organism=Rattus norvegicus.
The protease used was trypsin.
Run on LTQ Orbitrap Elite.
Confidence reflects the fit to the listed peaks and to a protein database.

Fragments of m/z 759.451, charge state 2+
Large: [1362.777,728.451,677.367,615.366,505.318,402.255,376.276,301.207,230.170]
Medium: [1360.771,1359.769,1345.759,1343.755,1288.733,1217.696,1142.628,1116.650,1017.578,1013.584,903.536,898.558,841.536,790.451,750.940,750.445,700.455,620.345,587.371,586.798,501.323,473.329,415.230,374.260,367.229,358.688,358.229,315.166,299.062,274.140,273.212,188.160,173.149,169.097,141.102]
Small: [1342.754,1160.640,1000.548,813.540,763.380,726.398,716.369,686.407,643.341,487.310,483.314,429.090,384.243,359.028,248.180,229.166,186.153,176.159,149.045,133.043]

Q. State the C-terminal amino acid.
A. It is lysine (K).

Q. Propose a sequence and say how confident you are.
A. {"(+229.16)-ATVNLLGDEK(+229.16)": "99%"}

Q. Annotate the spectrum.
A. 230.17 tag ion; 273.21 a(1); 301.21 b(1); 315.17 int. TVN; 374.26 a(2); 376.28 y(1); 384.24 b(2)-H2O; 402.26 b(2); 473.33 a(3); 483.31 b(3)-H2O; 487.31 y(2)-H2O; 501.32 b(3); 505.32 y(2); 587.37 a(4); 615.37 b(4); 620.35 y(3); 677.37 y(4); 700.46 a(5); 728.45 b(5); 750.45 p-H2O²⁺; 750.94 p-NH3²⁺; 790.45 y(5); 813.54 a(6); 841.54 b(6); 898.56 b(7); 903.54 y(6); 1000.55 y(7)-NH3; 1013.58 b(8); 1017.58 y(7); 1116.65 y(8); 1142.63 b(9); 1217.70 y(9)

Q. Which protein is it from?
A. Receptor expression-enhancing protein 5 (Reep5, B2RZ37), residues 177 to 186; it is shared, with other genes numbering 1.

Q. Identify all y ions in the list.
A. y1, y2, y3, y4, y5, y6, y7, y8 and y9.